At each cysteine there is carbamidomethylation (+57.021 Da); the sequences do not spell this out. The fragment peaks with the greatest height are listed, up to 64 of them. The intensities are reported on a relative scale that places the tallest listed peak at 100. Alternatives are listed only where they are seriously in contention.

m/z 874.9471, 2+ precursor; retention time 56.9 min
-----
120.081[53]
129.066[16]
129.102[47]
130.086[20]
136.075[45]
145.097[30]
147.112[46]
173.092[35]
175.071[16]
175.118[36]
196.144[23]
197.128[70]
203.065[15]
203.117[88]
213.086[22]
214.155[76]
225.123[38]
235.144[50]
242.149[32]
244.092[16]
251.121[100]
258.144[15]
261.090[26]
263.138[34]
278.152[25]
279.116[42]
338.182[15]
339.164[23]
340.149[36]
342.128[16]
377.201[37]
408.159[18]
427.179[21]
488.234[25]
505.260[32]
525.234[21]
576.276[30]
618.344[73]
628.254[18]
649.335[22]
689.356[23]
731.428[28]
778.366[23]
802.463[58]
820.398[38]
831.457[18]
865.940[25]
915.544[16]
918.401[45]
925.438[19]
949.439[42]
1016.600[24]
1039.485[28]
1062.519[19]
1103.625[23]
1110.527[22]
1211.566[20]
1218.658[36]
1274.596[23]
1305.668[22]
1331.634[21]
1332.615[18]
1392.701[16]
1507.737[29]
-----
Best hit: QLDSSN(+0.98)STIAILQTEK
Match probability: 99%
Competing matches: none found
Formula: C73H125N19O30; Bonds covered: 12 of 15; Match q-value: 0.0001; From protein: General vesicular transport factor p115 (Uso1, Q9Z1Z0); Neutral mass: 1747.880 Da; Order taken from the database: Q1-L2, T14-E15
Annotation:
m/z 129.102: y1-H2O
m/z 130.086: y1-NH3
m/z 147.112: y1
m/z 214.155: a2
m/z 225.123: b2-NH3
m/z 242.149: b2
m/z 258.144: y2-H2O
m/z 339.164: b3-H2O
m/z 340.149: b3-NH3
m/z 377.201: y3
m/z 427.179: b4-NH3
m/z 488.234: y4-NH3
m/z 505.260: y4
m/z 618.344: y5
m/z 628.254: b6-H2O
m/z 731.428: y6
m/z 802.463: y7
m/z 865.940: precursor-H2O++
m/z 915.544: y8
m/z 1016.600: y9
m/z 1103.625: y10
m/z 1218.658: y11
m/z 1392.701: y13
m/z 1507.737: y14

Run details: The analysed material came from Mus musculus. Proteomic profiling of mouse male germ cells isolated at nine sub-stages of spermatogenesis, from spermatogonia through meiosis to round spermatids. Each sample's peptides were split into five high-pH fractions and each fraction was analysed three times. The protease used was trypsin. Fragment spectra were generated by HCD and measured on Q Exactive HF.